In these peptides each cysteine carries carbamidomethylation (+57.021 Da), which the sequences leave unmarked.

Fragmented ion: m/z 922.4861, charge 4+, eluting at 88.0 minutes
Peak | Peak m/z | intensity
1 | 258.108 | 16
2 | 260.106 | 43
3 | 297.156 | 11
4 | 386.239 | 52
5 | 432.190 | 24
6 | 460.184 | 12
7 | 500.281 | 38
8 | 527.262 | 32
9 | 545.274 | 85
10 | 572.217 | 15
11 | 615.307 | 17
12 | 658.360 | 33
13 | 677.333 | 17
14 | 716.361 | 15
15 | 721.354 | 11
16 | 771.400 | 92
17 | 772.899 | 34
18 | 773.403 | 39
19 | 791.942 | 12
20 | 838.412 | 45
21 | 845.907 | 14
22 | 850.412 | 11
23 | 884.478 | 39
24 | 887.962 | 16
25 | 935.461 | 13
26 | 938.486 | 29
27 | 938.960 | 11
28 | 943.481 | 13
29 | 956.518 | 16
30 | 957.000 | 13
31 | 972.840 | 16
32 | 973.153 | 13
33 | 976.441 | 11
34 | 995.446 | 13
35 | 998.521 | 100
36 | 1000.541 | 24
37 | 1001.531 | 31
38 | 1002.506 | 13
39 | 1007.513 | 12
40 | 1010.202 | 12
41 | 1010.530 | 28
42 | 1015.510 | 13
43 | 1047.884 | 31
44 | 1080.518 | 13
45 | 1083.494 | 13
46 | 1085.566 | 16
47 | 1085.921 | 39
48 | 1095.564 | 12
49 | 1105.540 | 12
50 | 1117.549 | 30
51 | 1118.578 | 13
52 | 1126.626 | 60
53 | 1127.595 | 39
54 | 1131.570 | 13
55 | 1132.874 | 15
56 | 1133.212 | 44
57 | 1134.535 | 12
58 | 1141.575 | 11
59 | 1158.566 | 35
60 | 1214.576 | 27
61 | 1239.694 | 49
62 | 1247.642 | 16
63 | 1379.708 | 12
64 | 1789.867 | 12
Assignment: GMDKILLSSGRDASLMVTNDGATILKNIGVDNPAAK picked at isotope +1
Confidence: more likely than not, 65%
Other candidates: GMDKILLSSGRDASLMVTN(+0.98)DGATILKNIGVDNPAAK (less likely, 25%)
Protein match: T-complex protein 1 subunit beta (CCT2, P78371)
Species: Homo sapiens
Explained peaks for the leading candidate: [(998.52, "y10+"), (771.40, "y8+"), (545.27, "b5+"), (1126.63, "y11+"), (386.24, "y4+"), (1239.69, "y12+"), (884.48, "y9+"), (773.40, "b15++ iso1"), (500.28, "y5+"), (1158.57, "b23-H2O++"), (772.90, "b15++"), (658.36, "b6+"), (527.26, "b5-H2O+"), (1047.88, "y31+++"), (938.49, "b18++"), (1010.53, "y30+++ iso1"), (432.19, "b4+"), (615.31, "y6+"), (887.96, "b17++"), (956.52, "y19++"), (1085.57, "y32+++"), (716.36, "b14++"), (943.48, "y28+++"), (1010.20, "y30+++"), (721.35, "b21+++")]

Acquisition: The origin of the sample is Homo sapiens. The sample: clinical group: rheumatoid arthritis; material: CD14+ monocytes; method: LC-MS/MS Q Exactive. Digestion was done with trypsin. Fragmentation | HCD.